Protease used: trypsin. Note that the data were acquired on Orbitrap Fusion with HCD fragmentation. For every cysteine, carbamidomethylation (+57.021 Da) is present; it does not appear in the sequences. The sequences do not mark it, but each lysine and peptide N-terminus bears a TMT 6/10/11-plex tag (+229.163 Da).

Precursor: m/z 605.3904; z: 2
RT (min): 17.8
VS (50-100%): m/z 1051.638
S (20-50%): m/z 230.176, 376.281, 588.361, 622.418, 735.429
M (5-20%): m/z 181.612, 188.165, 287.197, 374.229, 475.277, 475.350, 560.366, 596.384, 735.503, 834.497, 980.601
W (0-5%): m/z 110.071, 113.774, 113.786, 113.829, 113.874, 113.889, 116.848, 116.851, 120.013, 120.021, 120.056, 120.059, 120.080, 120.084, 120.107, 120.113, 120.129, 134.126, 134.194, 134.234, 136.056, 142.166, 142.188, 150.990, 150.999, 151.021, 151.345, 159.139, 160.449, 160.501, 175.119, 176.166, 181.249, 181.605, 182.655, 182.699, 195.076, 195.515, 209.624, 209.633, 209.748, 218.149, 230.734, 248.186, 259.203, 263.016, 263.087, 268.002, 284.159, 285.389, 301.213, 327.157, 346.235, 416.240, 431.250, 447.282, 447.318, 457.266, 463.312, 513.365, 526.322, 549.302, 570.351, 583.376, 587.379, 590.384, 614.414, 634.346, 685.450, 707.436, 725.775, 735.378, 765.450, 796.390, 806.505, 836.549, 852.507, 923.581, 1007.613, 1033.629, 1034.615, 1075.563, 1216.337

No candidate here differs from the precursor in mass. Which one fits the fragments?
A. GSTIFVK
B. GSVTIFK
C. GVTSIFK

A, which is GSTIFVK. Matches among the b and y ions: 11 for A, 5 for B and 3 for C.

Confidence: firm
Fragment matches:
120.080 → immonium F
259.203 → a1
287.197 → b1
346.235 → a2
374.229 → b2
376.281 → y1
447.282 → a3
457.266 → b3-18
475.277 → b3
475.350 → y2
560.366 → a4
570.351 → b4-18
588.361 → b4
596.384 → p-18^2
622.418 → y3
707.436 → a5
735.429 → b5
735.503 → y4
806.505 → a6
834.497 → b6
836.549 → y5
923.581 → y6